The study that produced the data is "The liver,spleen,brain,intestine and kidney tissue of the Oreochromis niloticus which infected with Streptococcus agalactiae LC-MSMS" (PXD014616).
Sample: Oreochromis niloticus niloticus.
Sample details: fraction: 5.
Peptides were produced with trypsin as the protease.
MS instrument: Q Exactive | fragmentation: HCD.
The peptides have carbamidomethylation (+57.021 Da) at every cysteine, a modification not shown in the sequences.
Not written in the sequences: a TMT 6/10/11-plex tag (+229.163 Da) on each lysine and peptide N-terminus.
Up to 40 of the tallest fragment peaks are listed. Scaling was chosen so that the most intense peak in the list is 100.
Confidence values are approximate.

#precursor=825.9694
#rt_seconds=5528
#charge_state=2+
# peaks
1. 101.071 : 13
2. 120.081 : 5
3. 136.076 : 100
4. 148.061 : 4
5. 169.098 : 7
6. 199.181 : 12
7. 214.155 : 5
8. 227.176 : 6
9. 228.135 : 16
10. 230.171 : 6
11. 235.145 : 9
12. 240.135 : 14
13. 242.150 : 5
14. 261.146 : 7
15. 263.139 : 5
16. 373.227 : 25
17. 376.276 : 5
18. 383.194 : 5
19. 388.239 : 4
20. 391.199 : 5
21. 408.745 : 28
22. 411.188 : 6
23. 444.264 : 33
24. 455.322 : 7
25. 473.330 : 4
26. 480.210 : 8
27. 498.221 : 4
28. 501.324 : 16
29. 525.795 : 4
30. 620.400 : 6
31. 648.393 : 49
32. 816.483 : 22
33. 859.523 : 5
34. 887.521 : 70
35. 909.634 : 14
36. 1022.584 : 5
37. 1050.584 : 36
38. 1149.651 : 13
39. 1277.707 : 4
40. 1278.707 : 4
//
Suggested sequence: TGLFPAAYVQLIE (0.99)
Modified residues: only the fixed ones
Elemental formula: C76[13C]4H124N15[15N]O21
Calculated mass: 1649.9231 Da
Precursor mass error: +0.7 ppm
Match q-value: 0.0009
Organism: Oreochromis niloticus
Precursor neutral mass: 1649.924 Da
Stretches of unproven order: T1-G2, P5-A6
Matched peaks: y(1) (148.061), y(2) (261.146), b(2) (388.239), b(3) (501.324), b(4) (648.393), b(6) (816.483), b(7) (887.521), b(8) (1050.584), b(9) (1149.651), b(10) (1277.707), a(3) (473.330), a(4) (620.400), a(7) (859.523), a(8) (1022.584), int. PA (169.098), int. LI-CO (199.181), int. QL-CO (214.155), int. LI (227.176), int. VQ (228.135), int. YV-CO (235.145), int. PAA (240.135), int. QL (242.150), int. YV (263.139), int. YVQ (391.199), Imm-Q (101.071), Imm-F (120.081), Imm-Y (136.076), cleaved tag (230.171), b(10) M+1 (1278.707)